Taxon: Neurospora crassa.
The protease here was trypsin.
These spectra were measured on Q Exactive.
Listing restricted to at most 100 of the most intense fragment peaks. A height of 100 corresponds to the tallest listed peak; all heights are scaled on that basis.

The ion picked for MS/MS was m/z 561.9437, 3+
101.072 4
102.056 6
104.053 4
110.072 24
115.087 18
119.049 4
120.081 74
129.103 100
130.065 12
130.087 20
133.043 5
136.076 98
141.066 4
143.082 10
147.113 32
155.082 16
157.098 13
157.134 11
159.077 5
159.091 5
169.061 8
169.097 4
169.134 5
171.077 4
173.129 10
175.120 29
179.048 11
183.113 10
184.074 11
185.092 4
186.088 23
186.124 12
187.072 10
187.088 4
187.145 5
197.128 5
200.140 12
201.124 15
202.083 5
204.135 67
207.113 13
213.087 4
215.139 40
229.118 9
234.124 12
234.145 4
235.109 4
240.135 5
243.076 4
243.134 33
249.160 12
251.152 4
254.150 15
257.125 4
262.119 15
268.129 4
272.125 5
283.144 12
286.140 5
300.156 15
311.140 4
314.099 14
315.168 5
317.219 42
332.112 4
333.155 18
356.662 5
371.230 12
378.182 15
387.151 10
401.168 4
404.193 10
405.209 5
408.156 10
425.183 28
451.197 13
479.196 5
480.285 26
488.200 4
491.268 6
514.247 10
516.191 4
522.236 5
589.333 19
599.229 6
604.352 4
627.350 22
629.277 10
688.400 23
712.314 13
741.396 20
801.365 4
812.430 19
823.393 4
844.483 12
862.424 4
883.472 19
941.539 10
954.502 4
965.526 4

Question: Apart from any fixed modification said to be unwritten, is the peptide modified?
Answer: The answer is no.

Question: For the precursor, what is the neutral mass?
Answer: 1682.809 Da, where the mass equals 3 times (m/z − 1.00728).

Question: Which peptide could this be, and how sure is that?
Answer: IEGVDDTAAANFYLGK
How sure: 99%

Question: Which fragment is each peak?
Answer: y1 147.113 | y2 204.135 | y3 317.219 | y4 480.285 | y5 627.350 | y6 741.396 | y7 812.430 | y8 883.472 | y9 954.502 | b2 243.134 | b3 300.156 | b5 514.247 | b6 629.277 | b8 801.365 | y1-H2O 129.103 | y1-NH3 130.087 | y2-H2O 186.124 | b7-H2O 712.314 | a2 215.139 | internal AA-CO 115.087 | internal AA 143.082 | internal GV 157.098 | internal EG-CO 159.077 | internal EG-H2O 169.061 | internal AN 186.088 | internal EG 187.072 | internal NF-CO 234.124 | internal AAN 257.125 | internal NF 262.119 | internal EGV-H2O 268.129 | internal GVD 272.125 | internal FY-CO 283.144 | internal EGV 286.140 | internal FY 311.140 | internal DDT-H2O 314.099 | internal TAAA 315.168 | internal DDT 332.112 | internal ANF 333.155 | internal GVDD 387.151 | internal EGVD 401.168 | internal AANF 404.193 | internal NFY 425.183 | immonium E 102.056 | immonium F 120.081 | immonium Y 136.076

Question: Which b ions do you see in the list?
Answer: b2, b3, b5, b6 and b8.

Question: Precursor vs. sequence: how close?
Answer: A theoretical m/z of 561.9457 puts the error at -3.5 ppm.